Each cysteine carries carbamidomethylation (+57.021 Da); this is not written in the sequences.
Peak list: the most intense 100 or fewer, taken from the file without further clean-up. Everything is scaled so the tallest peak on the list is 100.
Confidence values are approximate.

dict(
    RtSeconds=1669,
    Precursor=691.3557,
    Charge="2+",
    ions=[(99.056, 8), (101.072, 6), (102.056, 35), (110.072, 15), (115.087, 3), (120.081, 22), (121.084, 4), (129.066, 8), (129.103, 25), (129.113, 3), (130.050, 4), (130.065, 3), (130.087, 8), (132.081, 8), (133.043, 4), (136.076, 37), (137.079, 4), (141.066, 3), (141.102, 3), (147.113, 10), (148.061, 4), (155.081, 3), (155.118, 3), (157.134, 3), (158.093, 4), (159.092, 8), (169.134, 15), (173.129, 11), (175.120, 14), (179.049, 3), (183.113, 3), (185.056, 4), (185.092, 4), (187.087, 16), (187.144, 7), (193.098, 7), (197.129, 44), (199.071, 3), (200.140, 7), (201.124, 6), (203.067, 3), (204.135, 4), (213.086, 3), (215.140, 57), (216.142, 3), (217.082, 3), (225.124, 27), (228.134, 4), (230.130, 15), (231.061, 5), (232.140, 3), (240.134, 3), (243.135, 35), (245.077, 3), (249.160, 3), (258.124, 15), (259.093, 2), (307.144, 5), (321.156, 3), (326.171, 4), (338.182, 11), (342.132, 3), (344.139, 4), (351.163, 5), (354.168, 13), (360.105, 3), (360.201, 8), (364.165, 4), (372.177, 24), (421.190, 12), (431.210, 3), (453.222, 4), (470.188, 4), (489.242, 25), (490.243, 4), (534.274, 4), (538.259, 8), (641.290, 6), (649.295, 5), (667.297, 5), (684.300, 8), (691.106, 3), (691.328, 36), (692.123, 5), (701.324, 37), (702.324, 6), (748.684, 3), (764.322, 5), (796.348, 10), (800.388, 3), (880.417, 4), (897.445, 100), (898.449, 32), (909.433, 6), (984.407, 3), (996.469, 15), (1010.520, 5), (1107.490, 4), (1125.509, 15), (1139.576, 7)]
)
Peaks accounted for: y1 = 175.120 | y2 = 232.140 | y3 = 360.201 | y4 = 489.242 | y6 = 701.324 | y6++ = 351.163 | y7 = 800.388 | y8 = 897.445 | y9 = 1010.520 | y10 = 1139.576 | b2 = 243.135 | b3 = 372.177 | y1-NH3 = 158.093 | y6-NH3 = 684.300 | y8-NH3 = 880.417 | b2-H2O = 225.124 | b3-H2O = 354.168 | a1 = 102.056 | a2 = 215.140 | int(PV-CO) = 169.134 | int(PD-CO) = 185.092 | int(PV) = 197.129 | int(PD) = 213.086 | int(DE-CO) = 217.082 | int(DE) = 245.077 | int(PDE) = 342.132 | int(PDEQ) = 470.188 | imm. Q = 101.072 | imm. R = 129.113 | a2 iso1 = 216.142 | y4 iso1 = 490.243 | y6 iso1 = 702.324 | y8 iso1 = 898.449
Ranked matches:
- EIEIPVPDEQGR (90%)
Mods: none
Molecular formula: C59H96N16O22
Cleavages seen: 9 of 11
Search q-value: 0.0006
Source protein: Putative cell division cycle ATPase (PF07_0047, P46468)
Position in protein: 689-700
Taxon: Plasmodium falciparum
Measured neutral mass: 1380.697 Da

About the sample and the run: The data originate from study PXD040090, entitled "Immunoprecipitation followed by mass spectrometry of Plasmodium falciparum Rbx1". Taxon: Plasmodium falciparum 3D7. Sample details: genotype: episomal PfRbx1-myc expression; treatment: Myc-Trap immunoprecipitation; extract: anti-Myc immunoprecipitate eluate. The digestion used trypsin. MS instrument: Q Exactive HF | fragmentation: HCD.